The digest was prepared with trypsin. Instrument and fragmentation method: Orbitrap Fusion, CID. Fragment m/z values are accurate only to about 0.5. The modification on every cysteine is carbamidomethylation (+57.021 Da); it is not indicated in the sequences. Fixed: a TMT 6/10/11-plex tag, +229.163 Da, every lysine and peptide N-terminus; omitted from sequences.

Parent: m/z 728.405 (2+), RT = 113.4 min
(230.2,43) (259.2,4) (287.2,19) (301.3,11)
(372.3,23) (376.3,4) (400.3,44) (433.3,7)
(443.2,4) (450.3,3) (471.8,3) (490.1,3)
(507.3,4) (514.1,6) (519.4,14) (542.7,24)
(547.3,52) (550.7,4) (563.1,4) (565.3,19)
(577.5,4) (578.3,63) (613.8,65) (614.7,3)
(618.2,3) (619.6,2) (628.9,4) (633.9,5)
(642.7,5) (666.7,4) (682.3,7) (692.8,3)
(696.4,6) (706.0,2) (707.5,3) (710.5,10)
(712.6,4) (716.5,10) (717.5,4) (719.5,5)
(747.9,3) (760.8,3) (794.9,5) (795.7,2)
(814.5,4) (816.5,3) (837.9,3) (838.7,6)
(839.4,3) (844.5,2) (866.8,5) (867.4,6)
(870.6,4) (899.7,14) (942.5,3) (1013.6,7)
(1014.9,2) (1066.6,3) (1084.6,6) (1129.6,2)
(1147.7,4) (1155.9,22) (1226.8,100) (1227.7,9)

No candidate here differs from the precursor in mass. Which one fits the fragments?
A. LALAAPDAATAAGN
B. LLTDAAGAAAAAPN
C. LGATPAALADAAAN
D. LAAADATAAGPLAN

The answer is B.

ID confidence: very high, 99%
Assignments:
  230.2 y(2)
  301.3 y(3)
  372.3 y(4)
  443.2 y(5)
  899.7 y(11)
  814.5 b(6)
  942.5 b(8)
  1013.6 b(9)
  1084.6 b(10)
  1155.9 b(11)
  1226.8 b(12)
  696.4 y(9)-NH3
  1066.6 b(10)-H2O
  1227.7 b(12) isotope